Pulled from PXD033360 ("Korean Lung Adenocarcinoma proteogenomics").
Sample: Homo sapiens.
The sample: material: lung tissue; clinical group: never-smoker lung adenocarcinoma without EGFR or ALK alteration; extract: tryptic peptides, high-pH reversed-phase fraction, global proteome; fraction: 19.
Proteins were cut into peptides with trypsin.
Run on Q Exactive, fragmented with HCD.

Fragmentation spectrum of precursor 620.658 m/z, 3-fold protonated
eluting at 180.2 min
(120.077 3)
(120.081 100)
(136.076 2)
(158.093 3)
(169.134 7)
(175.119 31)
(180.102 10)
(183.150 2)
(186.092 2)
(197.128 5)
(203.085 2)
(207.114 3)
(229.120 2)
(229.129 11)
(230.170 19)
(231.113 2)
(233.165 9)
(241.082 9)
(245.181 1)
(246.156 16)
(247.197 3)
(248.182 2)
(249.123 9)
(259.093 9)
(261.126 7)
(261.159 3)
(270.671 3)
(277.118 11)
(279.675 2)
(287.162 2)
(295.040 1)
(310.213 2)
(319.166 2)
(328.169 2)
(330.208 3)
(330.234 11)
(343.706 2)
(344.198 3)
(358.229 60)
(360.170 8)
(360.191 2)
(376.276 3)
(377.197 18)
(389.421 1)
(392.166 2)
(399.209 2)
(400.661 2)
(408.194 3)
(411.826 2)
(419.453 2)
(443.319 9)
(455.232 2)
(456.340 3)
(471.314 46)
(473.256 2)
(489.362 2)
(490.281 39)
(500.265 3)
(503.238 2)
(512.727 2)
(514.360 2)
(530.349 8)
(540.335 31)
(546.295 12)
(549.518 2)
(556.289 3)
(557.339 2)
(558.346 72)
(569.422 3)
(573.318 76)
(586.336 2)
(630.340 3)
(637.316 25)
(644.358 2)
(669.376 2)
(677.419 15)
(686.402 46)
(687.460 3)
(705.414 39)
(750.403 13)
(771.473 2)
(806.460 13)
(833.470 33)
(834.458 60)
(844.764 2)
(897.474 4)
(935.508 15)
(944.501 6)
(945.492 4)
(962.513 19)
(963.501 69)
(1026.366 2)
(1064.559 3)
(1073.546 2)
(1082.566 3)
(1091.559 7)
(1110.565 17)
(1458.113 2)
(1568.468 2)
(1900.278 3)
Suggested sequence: [+229.1629]-QLSFEEFIM[+15.9949]LMAR (confidence 99%)
Modified residues: a TMT 6/10/11-plex tag on the N-terminus and oxidation on M9
Chemical formula: C81[13C]4H135N18[15N]O23S2
Calculated mass: 1858.9524 Da
Matched intensity: 87%
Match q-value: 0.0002
From protein: Protein S100-A9 (S100A9, P06702)
Residues: 73-85
Order taken from the database: none
Assigned peaks: {"120.081": "immonium F", "158.093": "y1-NH3", "175.119": "y1", "203.085": "int MA", "229.129": "y2-NH3", "230.170": "whole tag", "233.165": "int FI-CO", "241.082": "int EE-H2O", "246.156": "y2", "249.123": "int FE-CO", "259.093": "int EE", "261.126": "int IM[+15.9949]", "261.159": "int FI", "277.118": "int FE", "287.162": "y5-CH4SO^2", "319.166": "y5^2", "330.234": "a1", "358.229": "b1", "360.170": "y3-NH3", "377.197": "y3", "392.166": "int M[+15.9949]LM", "408.194": "int FIM[+15.9949]", "443.319": "a2", "471.314": "b2", "473.256": "y4-NH3", "490.281": "y4", "530.349": "a3", "540.335": "b3-H2O", "558.346": "b3", "573.318": "y5-CH4SO", "637.316": "y5", "677.419": "a4", "686.402": "y6-CH4SO", "705.414": "b4", "750.403": "y6", "806.460": "a5", "833.470": "y7-CH4SO", "834.458": "b5", "897.474": "y7", "935.508": "a6", "945.492": "b6-H2O", "962.513": "y8-CH4SO", "963.501": "b6", "1082.566": "a7", "1091.559": "y9-CH4SO", "1110.565": "b7"}